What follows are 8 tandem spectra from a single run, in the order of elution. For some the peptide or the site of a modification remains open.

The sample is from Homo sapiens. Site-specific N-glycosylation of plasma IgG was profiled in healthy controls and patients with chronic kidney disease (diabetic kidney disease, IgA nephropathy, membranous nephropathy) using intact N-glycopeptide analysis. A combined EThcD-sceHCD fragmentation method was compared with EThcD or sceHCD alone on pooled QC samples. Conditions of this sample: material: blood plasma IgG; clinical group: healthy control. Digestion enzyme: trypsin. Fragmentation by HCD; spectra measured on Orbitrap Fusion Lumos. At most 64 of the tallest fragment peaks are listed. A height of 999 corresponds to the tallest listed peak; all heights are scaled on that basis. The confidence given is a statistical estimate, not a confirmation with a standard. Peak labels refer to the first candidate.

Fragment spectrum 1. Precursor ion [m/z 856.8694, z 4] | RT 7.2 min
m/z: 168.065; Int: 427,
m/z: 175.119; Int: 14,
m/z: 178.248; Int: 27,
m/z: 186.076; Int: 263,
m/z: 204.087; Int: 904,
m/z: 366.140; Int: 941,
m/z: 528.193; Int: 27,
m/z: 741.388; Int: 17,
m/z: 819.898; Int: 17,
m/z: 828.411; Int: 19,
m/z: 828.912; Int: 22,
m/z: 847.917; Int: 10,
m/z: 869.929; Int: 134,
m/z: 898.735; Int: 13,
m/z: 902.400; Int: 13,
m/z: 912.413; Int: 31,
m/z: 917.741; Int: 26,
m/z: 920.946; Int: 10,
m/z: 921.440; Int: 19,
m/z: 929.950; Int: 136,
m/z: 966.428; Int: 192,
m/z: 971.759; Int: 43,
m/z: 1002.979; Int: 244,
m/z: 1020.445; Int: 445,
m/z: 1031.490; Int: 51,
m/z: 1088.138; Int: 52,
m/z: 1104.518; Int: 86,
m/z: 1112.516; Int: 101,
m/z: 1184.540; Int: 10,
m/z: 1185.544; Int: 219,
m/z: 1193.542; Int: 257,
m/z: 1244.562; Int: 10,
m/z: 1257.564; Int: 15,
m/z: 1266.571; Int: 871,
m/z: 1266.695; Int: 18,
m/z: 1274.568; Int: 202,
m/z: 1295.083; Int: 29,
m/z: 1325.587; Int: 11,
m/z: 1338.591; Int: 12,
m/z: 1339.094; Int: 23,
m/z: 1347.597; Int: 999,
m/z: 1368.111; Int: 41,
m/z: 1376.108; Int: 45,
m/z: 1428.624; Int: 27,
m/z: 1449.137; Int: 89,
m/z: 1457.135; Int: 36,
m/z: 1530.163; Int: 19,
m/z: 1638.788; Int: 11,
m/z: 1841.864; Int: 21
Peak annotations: none made
Plausible peptides: no reliable match

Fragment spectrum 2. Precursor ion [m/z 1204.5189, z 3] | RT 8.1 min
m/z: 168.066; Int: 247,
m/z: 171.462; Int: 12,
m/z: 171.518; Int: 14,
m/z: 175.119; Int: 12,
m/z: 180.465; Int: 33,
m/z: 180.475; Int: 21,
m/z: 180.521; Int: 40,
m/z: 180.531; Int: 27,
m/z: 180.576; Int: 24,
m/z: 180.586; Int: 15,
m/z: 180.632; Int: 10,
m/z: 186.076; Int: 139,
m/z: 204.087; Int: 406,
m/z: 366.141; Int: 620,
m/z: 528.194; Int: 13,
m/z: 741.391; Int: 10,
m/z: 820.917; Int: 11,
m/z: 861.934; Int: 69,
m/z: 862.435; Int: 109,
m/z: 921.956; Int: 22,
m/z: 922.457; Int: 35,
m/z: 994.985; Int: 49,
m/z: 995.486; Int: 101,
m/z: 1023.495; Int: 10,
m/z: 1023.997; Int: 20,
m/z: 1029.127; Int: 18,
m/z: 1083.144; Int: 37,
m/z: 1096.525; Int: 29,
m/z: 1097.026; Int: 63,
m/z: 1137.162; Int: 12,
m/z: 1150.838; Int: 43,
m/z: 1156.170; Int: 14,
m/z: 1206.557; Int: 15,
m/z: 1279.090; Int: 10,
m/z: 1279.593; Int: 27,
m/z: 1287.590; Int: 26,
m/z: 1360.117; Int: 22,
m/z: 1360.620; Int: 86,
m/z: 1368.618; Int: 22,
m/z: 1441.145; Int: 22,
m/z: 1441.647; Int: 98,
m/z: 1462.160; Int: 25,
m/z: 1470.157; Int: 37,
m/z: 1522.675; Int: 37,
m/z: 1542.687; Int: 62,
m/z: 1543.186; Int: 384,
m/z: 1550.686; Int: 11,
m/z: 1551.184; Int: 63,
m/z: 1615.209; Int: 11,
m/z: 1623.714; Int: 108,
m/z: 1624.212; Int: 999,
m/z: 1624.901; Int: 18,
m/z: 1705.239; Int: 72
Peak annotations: none made
Plausible peptides: unknown

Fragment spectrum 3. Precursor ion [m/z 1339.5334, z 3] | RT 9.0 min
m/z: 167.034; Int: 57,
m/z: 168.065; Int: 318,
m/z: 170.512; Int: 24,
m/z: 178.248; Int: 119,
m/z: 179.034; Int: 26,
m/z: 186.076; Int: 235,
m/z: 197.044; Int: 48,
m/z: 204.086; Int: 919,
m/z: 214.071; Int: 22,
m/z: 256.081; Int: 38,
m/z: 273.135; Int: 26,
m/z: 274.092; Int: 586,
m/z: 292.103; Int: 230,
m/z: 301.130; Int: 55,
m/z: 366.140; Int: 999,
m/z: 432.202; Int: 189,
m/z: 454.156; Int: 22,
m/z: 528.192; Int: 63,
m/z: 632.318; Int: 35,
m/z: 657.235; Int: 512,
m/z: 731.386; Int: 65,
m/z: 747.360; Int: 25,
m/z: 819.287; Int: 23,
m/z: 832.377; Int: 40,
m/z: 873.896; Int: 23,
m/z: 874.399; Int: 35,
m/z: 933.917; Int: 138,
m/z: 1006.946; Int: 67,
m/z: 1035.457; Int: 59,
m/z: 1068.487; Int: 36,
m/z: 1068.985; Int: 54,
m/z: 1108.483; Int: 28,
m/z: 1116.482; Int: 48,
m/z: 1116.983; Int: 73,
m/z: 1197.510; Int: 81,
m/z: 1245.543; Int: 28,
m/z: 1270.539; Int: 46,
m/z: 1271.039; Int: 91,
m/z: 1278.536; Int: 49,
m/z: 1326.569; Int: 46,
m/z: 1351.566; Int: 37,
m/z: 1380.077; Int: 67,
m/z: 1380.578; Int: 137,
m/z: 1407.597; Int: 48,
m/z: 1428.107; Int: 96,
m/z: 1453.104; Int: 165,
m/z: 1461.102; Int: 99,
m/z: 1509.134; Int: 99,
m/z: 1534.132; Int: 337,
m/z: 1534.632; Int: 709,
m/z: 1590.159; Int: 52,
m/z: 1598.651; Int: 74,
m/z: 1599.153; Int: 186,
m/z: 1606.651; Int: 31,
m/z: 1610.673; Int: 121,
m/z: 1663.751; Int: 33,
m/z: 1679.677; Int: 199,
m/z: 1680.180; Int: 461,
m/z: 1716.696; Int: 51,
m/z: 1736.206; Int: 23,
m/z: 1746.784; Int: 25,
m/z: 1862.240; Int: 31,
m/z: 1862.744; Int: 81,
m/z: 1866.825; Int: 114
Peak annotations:
432.202: y3
632.318: y5
731.386: y6
301.130: b2
1245.543: y11-NH3
273.135: a2
168.065: oxonium HexNAc-2H2O
186.076: oxonium HexNAc-H2O
204.086: oxonium HexNAc
274.092: oxonium NeuAc-H2O
292.103: oxonium NeuAc
366.140: oxonium HexHexNAc
528.192: oxonium Hex2HexNAc
657.235: oxonium HexHexNAcNeuAc
832.377: Y0++
933.917: Y1++
1006.946: Y1+Fuc++
1035.457: Y2++
1108.483: Y2+Fuc++
1116.482: Y3++
1197.510: Y4++
1278.536: Y5++
1663.751: Y0
1866.825: Y1
1116.983: Y3++ M+1
Plausible peptides:
1. HYTN(HexNAc4Hex5Fuc1NeuAc2)SSQDVTVPC(cam)R selected as M+2: 0.90

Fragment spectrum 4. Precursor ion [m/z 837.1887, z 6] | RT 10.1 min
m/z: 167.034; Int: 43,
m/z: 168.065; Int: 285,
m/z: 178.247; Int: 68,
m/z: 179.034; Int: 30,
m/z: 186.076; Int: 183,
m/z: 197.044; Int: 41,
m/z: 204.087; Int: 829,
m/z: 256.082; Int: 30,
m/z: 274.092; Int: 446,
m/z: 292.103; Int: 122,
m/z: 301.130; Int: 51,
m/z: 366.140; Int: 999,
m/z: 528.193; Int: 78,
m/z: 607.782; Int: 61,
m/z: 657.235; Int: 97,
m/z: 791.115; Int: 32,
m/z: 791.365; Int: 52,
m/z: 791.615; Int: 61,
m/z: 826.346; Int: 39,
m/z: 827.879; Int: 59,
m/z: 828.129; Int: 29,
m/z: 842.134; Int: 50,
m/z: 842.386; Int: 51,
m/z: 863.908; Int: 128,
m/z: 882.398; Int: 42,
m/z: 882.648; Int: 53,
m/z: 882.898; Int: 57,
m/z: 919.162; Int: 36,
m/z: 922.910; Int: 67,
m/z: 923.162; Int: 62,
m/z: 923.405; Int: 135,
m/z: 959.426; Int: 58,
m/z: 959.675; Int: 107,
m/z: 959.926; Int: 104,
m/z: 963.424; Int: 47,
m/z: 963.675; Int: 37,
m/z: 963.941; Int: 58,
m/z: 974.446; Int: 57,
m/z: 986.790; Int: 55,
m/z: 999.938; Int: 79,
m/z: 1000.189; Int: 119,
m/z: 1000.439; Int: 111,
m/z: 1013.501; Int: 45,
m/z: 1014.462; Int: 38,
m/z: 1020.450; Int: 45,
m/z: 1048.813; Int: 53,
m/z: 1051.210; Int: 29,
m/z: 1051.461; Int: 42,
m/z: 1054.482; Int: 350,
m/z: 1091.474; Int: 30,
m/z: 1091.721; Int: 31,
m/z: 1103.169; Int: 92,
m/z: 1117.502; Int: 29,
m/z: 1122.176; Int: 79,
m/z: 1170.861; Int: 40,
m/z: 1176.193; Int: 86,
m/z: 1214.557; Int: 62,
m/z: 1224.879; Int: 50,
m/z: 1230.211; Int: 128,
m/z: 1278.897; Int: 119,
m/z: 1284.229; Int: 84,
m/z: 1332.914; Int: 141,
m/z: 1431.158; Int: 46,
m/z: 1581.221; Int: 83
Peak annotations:
826.346: y6
923.405: y7
1020.450: y8
1117.502: y9
1214.557: y10
607.782: y10++
863.908: y14++
1013.501: y17++
301.130: b2
168.065: oxonium HexNAc-2H2O
186.076: oxonium HexNAc-H2O
204.087: oxonium HexNAc
274.092: oxonium NeuAc-H2O
292.103: oxonium NeuAc
366.140: oxonium HexHexNAc
528.193: oxonium Hex2HexNAc
657.235: oxonium HexHexNAcNeuAc
791.115: Y1++++
882.398: Y3++++
922.910: Y4++++
963.424: Y5++++
986.790: Y0+++
1054.482: Y1+++
1103.169: Y1+Fuc+++
1122.176: Y2+++
1170.861: Y2+Fuc+++
1176.193: Y3+++
1230.211: Y4+++
1284.229: Y5+++
1581.221: Y1++
791.365: Y1++++ M+1
791.615: Y1++++ M+2
882.648: Y3++++ M+1
882.898: Y3++++ M+2
923.162: Y4++++ M+1
963.675: Y5++++ M+1
Plausible peptides:
1. HYTN(HexNAc4Hex5Fuc1NeuAc1)SSQDVTVPC(cam)RVPPPPPC(cam)C(cam)HPR: 0.90

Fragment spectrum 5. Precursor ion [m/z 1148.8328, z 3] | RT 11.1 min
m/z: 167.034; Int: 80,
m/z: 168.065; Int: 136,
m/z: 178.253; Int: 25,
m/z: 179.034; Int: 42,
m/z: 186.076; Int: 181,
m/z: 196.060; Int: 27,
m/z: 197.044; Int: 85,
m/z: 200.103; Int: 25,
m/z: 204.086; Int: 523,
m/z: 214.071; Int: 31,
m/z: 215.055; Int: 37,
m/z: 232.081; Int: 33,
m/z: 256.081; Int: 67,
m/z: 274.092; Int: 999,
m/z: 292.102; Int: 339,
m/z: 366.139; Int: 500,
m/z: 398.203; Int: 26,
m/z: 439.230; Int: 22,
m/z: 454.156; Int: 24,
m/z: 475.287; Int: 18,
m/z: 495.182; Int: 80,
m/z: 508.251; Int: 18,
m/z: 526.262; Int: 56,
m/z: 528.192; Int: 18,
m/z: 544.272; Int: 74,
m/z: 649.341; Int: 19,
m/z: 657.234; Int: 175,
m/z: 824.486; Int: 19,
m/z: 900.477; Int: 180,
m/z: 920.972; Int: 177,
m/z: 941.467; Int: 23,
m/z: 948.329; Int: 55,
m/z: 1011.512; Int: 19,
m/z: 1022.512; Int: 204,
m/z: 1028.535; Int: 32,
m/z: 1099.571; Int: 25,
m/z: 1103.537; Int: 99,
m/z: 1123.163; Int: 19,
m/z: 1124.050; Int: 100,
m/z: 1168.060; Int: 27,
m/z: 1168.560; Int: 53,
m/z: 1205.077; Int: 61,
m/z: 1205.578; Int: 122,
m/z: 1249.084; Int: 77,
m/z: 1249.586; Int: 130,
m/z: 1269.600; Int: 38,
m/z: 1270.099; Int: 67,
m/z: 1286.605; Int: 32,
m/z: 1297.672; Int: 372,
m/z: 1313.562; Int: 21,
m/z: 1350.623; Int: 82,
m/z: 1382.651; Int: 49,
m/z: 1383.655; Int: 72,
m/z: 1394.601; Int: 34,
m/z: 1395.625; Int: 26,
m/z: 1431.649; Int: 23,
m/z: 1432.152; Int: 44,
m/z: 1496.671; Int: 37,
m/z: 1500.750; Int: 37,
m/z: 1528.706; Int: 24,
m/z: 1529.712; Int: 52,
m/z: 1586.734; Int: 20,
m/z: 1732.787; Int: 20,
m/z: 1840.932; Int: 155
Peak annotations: none made
Plausible peptides: no reliable match

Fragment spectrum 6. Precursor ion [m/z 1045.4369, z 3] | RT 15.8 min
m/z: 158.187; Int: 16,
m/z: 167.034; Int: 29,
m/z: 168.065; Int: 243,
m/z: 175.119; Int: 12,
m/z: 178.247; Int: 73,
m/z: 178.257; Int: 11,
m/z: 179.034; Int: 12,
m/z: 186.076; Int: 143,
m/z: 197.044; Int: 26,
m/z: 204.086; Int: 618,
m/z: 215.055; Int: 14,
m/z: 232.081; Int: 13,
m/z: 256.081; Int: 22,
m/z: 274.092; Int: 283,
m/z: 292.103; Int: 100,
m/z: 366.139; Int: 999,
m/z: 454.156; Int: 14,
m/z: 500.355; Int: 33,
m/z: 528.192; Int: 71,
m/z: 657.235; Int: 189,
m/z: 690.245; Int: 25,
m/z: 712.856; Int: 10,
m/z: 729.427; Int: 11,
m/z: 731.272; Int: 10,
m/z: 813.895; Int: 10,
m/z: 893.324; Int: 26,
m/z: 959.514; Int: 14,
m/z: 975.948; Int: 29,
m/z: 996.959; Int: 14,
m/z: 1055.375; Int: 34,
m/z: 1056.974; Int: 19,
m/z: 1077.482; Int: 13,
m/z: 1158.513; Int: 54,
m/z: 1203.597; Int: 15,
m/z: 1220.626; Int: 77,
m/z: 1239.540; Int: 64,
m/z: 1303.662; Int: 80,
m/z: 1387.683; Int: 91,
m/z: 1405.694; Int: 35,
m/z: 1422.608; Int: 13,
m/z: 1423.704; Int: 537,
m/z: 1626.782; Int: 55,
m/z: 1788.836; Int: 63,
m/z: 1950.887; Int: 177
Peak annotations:
175.119: y1
500.355: y4
729.427: y6
959.514: y8
168.065: oxonium HexNAc-2H2O
186.076: oxonium HexNAc-H2O
204.086: oxonium HexNAc
274.092: oxonium NeuAc-H2O
292.103: oxonium NeuAc
366.139: oxonium HexHexNAc
528.192: oxonium Hex2HexNAc
657.235: oxonium HexHexNAcNeuAc
813.895: Y2++
975.948: Y4++
1056.974: Y5++
1220.626: Y0
1423.704: Y1
1626.782: Y2
1788.836: Y3
1950.887: Y4
Plausible peptides:
1. N(HexNAc4Hex5NeuAc1)FTENDLLVR: 0.90
Protein's organism: Homo sapiens

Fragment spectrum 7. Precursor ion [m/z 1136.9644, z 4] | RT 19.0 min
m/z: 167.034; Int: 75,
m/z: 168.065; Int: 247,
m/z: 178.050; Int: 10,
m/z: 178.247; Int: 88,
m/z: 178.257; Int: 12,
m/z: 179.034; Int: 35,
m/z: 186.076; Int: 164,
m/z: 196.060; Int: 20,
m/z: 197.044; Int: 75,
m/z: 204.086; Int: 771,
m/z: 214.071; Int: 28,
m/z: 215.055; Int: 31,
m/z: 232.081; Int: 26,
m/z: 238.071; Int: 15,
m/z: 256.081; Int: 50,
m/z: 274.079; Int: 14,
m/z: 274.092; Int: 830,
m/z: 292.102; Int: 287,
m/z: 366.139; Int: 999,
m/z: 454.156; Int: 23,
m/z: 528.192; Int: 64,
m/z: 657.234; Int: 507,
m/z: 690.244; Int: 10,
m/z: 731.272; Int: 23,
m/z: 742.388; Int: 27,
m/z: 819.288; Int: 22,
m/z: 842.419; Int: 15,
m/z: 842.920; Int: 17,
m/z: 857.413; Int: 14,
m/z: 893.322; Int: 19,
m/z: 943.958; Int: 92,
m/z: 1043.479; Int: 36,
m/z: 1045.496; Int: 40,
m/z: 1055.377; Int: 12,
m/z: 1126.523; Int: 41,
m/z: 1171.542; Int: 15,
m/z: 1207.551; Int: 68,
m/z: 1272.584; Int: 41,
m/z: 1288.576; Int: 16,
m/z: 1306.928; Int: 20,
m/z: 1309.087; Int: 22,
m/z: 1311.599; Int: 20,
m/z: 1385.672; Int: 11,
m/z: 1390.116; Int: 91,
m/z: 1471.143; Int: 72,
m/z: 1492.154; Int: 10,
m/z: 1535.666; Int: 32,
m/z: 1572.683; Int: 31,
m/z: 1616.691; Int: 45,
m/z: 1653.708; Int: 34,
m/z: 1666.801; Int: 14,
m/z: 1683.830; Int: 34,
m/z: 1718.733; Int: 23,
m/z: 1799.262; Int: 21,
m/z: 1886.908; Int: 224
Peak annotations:
742.388: y5
857.413: y6
1043.479: y8
1171.542: y9
1272.584: y10
1385.672: y11
168.065: oxonium HexNAc-2H2O
186.076: oxonium HexNAc-H2O
204.086: oxonium HexNAc
274.092: oxonium NeuAc-H2O
292.102: oxonium NeuAc
366.139: oxonium HexHexNAc
528.192: oxonium Hex2HexNAc
657.234: oxonium HexHexNAcNeuAc
842.419: Y0++
943.958: Y1++
1045.496: Y2++
1126.523: Y3++
1207.551: Y4++
1288.576: Y5++
1683.830: Y0
1886.908: Y1
842.920: Y0++ M+1
Plausible peptides:
1. LAN(HexNAc5Hex6NeuAc3)LTQGEDQYYLR: 0.90
Protein's organism: Homo sapiens

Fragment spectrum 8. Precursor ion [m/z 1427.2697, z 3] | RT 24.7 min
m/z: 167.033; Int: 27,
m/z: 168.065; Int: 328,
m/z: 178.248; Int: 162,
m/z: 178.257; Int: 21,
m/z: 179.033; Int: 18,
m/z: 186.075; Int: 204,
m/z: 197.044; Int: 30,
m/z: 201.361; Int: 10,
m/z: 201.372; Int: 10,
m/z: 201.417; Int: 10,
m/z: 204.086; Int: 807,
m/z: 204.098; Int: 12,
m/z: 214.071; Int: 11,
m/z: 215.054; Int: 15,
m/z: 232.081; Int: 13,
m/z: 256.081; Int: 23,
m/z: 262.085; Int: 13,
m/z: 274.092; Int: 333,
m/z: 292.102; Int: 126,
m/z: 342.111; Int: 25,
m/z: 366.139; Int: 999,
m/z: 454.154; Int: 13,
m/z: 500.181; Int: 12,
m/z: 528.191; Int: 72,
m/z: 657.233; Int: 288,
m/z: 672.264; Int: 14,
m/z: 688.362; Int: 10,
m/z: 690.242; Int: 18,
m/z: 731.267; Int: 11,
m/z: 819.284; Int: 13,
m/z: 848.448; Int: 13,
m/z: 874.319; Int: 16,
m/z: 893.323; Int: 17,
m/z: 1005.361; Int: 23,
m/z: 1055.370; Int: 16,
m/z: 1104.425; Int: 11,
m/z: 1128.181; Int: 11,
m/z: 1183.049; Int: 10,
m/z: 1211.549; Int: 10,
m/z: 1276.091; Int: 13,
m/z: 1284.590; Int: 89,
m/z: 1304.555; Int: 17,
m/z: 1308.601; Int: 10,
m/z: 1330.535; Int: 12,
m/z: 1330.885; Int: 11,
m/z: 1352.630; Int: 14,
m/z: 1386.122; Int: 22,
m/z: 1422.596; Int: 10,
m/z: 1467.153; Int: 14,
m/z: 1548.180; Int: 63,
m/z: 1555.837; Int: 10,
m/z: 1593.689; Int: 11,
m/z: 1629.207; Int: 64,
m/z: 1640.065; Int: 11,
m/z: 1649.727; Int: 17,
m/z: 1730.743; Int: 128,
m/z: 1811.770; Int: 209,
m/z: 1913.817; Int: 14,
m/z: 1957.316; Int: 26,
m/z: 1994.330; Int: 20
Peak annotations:
342.111: y2
500.181: y4
672.264: y6
874.319: y8
1005.361: y9
1104.425: y10
1304.555: y12
848.448: b8
168.065: oxonium HexNAc-2H2O
186.075: oxonium HexNAc-H2O
204.086: oxonium HexNAc
274.092: oxonium NeuAc-H2O
292.102: oxonium NeuAc
366.139: oxonium HexHexNAc
528.191: oxonium Hex2HexNAc
657.233: oxonium HexHexNAcNeuAc
1183.049: Y0++
1284.590: Y1++
1386.122: Y2++
1467.153: Y3++
1548.180: Y4++
1629.207: Y5++
262.085: internal-TC(cam)
688.362: internal-PTLYNV
Plausible peptides:
1. STGKPTLYN(HexNAc4Hex5NeuAc1)VSLVMSDTAGTC(cam)Y selected as M+1: 0.90
Protein's organism: Homo sapiens